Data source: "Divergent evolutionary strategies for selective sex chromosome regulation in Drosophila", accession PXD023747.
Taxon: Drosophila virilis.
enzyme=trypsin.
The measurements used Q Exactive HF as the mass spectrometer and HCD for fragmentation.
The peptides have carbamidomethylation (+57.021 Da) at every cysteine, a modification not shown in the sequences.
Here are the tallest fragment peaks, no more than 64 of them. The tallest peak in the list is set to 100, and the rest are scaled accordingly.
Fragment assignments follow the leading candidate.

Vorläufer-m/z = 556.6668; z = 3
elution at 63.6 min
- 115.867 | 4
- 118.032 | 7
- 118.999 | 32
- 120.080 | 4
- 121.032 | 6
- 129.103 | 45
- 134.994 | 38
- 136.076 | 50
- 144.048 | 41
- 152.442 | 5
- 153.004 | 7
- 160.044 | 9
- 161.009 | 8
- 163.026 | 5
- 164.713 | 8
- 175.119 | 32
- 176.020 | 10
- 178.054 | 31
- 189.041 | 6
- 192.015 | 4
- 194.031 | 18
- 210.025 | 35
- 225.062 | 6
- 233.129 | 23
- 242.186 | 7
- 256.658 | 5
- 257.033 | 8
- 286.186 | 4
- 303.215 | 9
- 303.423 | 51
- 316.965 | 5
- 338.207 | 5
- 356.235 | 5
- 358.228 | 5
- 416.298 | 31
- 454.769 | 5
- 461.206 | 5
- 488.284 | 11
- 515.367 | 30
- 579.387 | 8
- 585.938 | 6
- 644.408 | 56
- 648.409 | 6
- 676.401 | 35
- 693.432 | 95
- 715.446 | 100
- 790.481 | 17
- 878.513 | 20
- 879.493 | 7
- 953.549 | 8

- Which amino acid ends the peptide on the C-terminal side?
  R = arginine.

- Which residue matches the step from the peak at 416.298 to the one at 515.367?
  For a gap of 99.069, the match is valine (V), with residue mass 99.068.

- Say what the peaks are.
  y1 (175.119) | y2 (303.215) | y3 (416.298) | y4 (515.367) | y5 (644.408) | y6 (715.446) | y6++ (358.228) | y7 (878.513) | y8++ (488.284) | b3 (338.207) | b5 (579.387) | b6 (693.432) | b7 (790.481) | b8 (953.549) | y2-NH3 (286.186) | b6-NH3 (676.401) | int. IK (242.186) | int. PYAE (461.206) | immonium Y (136.076)

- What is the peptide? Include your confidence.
  1. (pyro)-QLIKLNPYAEVLKR (0.99)